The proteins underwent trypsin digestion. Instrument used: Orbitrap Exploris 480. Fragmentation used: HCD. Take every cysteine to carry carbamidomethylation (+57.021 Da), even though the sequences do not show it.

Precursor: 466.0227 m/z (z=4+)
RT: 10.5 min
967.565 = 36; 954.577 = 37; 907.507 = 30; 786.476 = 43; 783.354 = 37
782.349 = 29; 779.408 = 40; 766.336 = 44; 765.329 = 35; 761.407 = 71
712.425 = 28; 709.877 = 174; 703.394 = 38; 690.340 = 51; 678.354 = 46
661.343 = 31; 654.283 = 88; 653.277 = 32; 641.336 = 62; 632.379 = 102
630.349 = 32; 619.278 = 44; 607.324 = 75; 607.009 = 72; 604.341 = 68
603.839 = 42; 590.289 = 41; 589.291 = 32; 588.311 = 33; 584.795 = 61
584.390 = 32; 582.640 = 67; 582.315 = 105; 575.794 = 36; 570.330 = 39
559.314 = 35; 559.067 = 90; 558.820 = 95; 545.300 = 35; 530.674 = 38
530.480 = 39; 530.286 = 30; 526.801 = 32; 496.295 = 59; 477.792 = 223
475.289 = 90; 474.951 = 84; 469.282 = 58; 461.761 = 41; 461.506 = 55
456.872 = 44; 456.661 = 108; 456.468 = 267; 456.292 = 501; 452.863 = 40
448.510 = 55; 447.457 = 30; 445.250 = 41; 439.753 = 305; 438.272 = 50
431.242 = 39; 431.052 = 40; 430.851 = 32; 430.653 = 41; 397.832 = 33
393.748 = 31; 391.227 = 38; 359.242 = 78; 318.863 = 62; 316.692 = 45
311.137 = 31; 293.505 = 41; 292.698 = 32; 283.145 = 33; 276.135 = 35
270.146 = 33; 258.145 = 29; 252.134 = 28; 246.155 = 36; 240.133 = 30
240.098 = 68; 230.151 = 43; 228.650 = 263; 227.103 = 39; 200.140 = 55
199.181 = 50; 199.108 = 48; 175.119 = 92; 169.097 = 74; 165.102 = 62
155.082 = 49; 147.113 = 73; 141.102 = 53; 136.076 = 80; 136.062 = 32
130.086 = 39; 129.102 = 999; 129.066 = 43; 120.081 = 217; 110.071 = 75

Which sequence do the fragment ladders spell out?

Given a precursor m/z of 466.0227 and a charge of 4+, the neutral mass equals 1860.062 Da.

Reading the y ions from the C-terminus, with water plus a proton (19.018) as the start:
y1 175.119: +156.101 = R
y2 246.155: +71.036 = A
y3 359.242: +113.087 = L/I
y4 456.292: +97.050 = P
y5 584.390: +128.098 = K
y7 786.476: +202.086 = maybe A + M, or T + T; order not shown
y9 954.577: +168.101 = maybe A + P; order not shown
Step from the last y ion to MH+: 906.49 = an unread stretch

The b ions, taken from the N-terminus, build up from a proton (1.007):
b? 240.098: +239.091 = an unread stretch
b? 311.137: +71.039 = A
b? 607.324: +296.187 = an unread stretch
b? 678.354: +71.030 = A
b? 779.408: +101.054 = T
b? 907.507: +128.099 = K

What the steps support is {239.091}A{296.187}ATK{168.101}{202.086}KPLAR; they leave the rest open. Each L may be isoleucine.

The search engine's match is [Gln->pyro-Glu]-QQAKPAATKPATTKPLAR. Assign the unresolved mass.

Gap 239.091 -> [Gln->pyro-Glu]-QQ (239.091)
Gap 296.187 -> KPA (296.185)
Gap 168.101 -> PA (168.090)
Gap 202.086 -> TT (202.095)
Whole peptide: calculated 1860.058 Da, measured 1860.062.

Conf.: 0.99
Interpreted peaks:
| m/z | ion |
|---|---|
| 456.292 | y4 |
| 228.650 | y4++ |
| 477.792 | y9++ |
| 175.119 | y1 |
| 475.289 | y14+++ isotope |
| 474.951 | y14+++ |
| 359.242 | y3 |
| 607.324 | b6 |
| 761.407 | b8-H2O |
| 240.098 | b2 |
| 318.863 | y9+++ |
| 469.282 | y9-NH3++ |
| 678.354 | b7 |
| 786.476 | y7 |
| 590.289 | b6-NH3 |
| 461.761 | parent-NH3++++ |
| 445.250 | b9-H2O++ |
| 779.408 | b8 |
| 703.394 | b14++ |
| 954.577 | y9 |
| 246.155 | y2 |
| 283.145 | a3 |
| 270.146 | int(PAT) |
| 630.349 | b13-H2O++ |
| 584.390 | y5 |
| 292.698 | y5++ |
| 393.748 | y7++ |
| 311.137 | b3 |
| 661.343 | b7-NH3 |
| 240.133 | int(PAA) |
| 907.507 | b9 |
| 252.134 | int(PAT-H2O) |